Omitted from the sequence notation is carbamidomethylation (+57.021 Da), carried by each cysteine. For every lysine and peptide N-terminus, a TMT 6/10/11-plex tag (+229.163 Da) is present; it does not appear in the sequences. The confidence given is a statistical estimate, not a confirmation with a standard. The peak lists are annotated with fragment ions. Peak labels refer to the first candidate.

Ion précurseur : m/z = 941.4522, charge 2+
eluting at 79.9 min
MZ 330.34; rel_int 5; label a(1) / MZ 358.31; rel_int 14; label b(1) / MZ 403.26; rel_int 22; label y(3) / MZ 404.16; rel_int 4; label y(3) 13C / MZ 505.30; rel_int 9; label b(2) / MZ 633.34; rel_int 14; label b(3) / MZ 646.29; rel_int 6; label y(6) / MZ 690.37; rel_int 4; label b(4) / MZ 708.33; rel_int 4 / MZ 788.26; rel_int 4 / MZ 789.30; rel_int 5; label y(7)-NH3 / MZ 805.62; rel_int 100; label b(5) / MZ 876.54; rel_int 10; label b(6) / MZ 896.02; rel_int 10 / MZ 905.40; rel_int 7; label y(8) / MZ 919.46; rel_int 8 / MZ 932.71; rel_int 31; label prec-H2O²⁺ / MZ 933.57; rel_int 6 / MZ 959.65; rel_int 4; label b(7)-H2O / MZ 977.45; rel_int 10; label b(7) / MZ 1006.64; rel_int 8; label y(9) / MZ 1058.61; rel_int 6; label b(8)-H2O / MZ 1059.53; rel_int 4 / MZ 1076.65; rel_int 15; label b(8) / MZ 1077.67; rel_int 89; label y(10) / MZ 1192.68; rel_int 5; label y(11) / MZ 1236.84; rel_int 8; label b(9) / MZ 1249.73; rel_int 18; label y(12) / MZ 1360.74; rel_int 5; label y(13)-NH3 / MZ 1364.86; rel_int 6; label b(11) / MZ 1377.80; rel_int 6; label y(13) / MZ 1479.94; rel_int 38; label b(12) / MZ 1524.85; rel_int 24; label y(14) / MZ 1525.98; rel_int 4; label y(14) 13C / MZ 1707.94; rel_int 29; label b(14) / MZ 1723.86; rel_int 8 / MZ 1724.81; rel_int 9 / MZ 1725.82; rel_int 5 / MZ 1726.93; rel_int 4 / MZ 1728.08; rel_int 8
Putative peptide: QFQGDATVCGADIDR 99%
Modifications: only the fixed ones | Molecular formula: C75[13C]4H125N22[15N]O28S | Theoretical neutral mass: 1880.8890 Da | Mass error: +0.5 ppm | Bond coverage: 12 of 14 | Measured neutral mass: 1880.890 Da | Order not shown by the fragments: G10-A11, I13-D14

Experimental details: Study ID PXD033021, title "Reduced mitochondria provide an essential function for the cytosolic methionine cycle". Organism of origin: Paratrimastix pyriformis. Experimental condition: material: cells; tmt channels: differential centrifugation subcellular fractions (LOPIT). The peptides come from proteins digested with trypsin. The peptide ions were fragmented by CID; the mass spectrometer was Orbitrap Fusion. Expect fragment mass errors of up to 0.5 m/z.